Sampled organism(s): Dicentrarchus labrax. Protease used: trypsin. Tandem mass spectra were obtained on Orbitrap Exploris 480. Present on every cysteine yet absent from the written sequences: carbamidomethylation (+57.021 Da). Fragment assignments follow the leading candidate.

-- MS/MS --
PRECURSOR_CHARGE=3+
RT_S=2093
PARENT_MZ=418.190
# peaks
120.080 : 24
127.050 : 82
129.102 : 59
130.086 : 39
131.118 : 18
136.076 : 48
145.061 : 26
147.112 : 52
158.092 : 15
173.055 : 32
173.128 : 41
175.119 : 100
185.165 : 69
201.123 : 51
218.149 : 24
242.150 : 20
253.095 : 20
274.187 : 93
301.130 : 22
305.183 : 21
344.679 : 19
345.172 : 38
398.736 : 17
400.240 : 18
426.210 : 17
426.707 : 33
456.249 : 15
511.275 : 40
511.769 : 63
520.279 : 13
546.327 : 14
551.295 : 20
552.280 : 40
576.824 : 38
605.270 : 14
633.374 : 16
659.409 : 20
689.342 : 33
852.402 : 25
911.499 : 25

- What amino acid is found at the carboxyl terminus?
  R (arginine).

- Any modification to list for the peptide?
  Yes, the peptide is modified: deamidation on N8.

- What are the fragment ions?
  136.076 [imm Y], 145.061 [a2], 158.092 [y1-NH3], 173.055 [b2], 175.119 [y1], 274.187 [y2], 345.172 [y5^2], 426.707 [y6^2], 552.280 [y4], 689.342 [y5], 852.402 [y6]

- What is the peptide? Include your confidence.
  * GDDIYHYN(+0.98)VR [98%]